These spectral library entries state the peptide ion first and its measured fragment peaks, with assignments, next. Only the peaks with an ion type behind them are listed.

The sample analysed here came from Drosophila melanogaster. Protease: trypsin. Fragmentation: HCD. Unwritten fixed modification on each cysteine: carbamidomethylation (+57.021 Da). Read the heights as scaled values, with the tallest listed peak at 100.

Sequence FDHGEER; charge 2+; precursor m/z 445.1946
Peak: 110.072, Intensity: 80 = immonium H;
Peak: 112.088, Intensity: 13 = immonium R-17;
Peak: 120.082, Intensity: 53 = immonium F;
Peak: 158.093, Intensity: 25 = y1-17;
Peak: 159.077, Intensity: 8 = internal GE-28;
Peak: 175.120, Intensity: 77 = y1;
Peak: 187.072, Intensity: 7 = internal GE;
Peak: 195.089, Intensity: 5 = internal HG;
Peak: 235.109, Intensity: 18 = a2;
Peak: 253.094, Intensity: 10 = internal DH;
Peak: 263.103, Intensity: 7 = b2;
Peak: 304.163, Intensity: 36 = y2;
Peak: 314.147, Intensity: 40 = y5(2+);
Peak: 362.656, Intensity: 6 = y6-18(2+);
Peak: 371.660, Intensity: 16 = y6(2+);
Peak: 382.152, Intensity: 9 = b3-18;
Peak: 400.163, Intensity: 13 = b3;
Peak: 436.190, Intensity: 7 = precursor-18(2+);
Peak: 490.228, Intensity: 100 = y4;
Peak: 586.232, Intensity: 6 = b5;
Peak: 627.288, Intensity: 45 = y5
Estimated confidence: 98%

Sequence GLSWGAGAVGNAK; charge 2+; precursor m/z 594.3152
Peak: 129.103, Intensity: 10 = y1-18;
Peak: 130.087, Intensity: 3 = y1-17;
Peak: 143.119, Intensity: 31 = a2;
Peak: 147.113, Intensity: 6 = y1;
Peak: 159.092, Intensity: 44 = immonium W;
Peak: 171.114, Intensity: 23 = b2;
Peak: 186.088, Intensity: 3 = internal NA;
Peak: 201.125, Intensity: 3 = y2-17;
Peak: 218.151, Intensity: 4 = y2;
Peak: 240.135, Intensity: 5 = b3-18;
Peak: 246.125, Intensity: 24 = internal SW-28;
Peak: 256.109, Intensity: 5 = internal SW-18;
Peak: 257.126, Intensity: 3 = internal GAGA;
Peak: 258.146, Intensity: 13 = b3;
Peak: 274.120, Intensity: 14 = internal SW;
Peak: 315.167, Intensity: 3 = y3-17;
Peak: 331.142, Intensity: 6 = internal SWG;
Peak: 332.194, Intensity: 6 = y3;
Peak: 342.180, Intensity: 3 = internal AVGN;
Peak: 372.189, Intensity: 4 = y4-17;
Peak: 389.216, Intensity: 21 = y4;
Peak: 426.216, Intensity: 5 = b4-18;
Peak: 457.232, Intensity: 7 = y10-17(2+);
Peak: 488.285, Intensity: 16 = y5;
Peak: 554.274, Intensity: 3 = b6-18;
Peak: 559.322, Intensity: 8 = y6;
Peak: 616.344, Intensity: 37 = y7;
Peak: 687.382, Intensity: 22 = y8;
Peak: 727.378, Intensity: 5 = y9-17;
Peak: 744.404, Intensity: 100 = y9;
Peak: 930.484, Intensity: 14 = y10;
Peak: 1017.514, Intensity: 14 = y11
Estimated confidence: 99%

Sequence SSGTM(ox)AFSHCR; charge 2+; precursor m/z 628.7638
Peak: 147.078, Intensity: 15 = a2;
Peak: 175.072, Intensity: 17 = b2;
Peak: 175.120, Intensity: 93 = y1;
Peak: 315.131, Intensity: 14 = b4-18;
Peak: 335.151, Intensity: 25 = y2;
Peak: 472.210, Intensity: 32 = y3;
Peak: 559.243, Intensity: 81 = y4;
Peak: 596.760, Intensity: 15 = precursor-64(2+);
Peak: 706.310, Intensity: 58 = y5;
Peak: 777.351, Intensity: 100 = y6;
Peak: 860.388, Intensity: 46 = y7-64;
Peak: 924.381, Intensity: 26 = y7;
Peak: 1018.459, Intensity: 14 = y9-64
Estimated confidence: 99%